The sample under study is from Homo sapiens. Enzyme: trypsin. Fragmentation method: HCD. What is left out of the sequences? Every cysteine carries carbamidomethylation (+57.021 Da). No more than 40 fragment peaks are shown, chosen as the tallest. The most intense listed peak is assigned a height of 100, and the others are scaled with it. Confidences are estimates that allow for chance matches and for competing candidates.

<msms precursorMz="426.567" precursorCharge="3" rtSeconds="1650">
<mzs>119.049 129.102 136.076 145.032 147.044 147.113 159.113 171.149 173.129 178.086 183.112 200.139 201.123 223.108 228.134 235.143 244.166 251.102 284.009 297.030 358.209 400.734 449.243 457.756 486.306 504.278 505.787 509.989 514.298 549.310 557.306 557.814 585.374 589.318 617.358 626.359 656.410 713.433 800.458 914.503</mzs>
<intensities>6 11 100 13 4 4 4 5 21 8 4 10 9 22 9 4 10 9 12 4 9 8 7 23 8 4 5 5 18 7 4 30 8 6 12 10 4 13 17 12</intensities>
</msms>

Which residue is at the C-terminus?
Lysine, K.

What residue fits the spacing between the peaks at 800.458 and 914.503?
Measured gap 114.045 versus residue mass 114.043: a match to asparagine (N).

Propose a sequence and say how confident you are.
  YSLNSGAVKNPK [0.99]

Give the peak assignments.
y1 147.11
y2 244.17
y3 358.21
y4 486.31
y5 585.37
y6 656.41
y7 713.43
y8 800.46
y8++ 400.73
y9 914.50
y9++ 457.76
y10++ 514.30
y11++ 557.81
b2 251.10
y1-H2O 129.10
y4-NH3++ 235.14
y9-NH3++ 449.24
y10-NH3++ 505.79
a2 223.11
int(SL-CO) 173.13
int(SL-H2O) 183.11
int(LN-CO) 200.14
int(SL) 201.12
int(LN) 228.13
Imm-Y 136.08

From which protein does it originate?
Zinc finger protein 35 (ZNF35, P13682), residues 203 to 214.

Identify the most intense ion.
m/z 136.076, ion Imm-Y, the immonium ion of tyrosine.

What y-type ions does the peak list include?
y1, y2, y3, y4, y5, y6, y7, y8, y9, y10 and y11.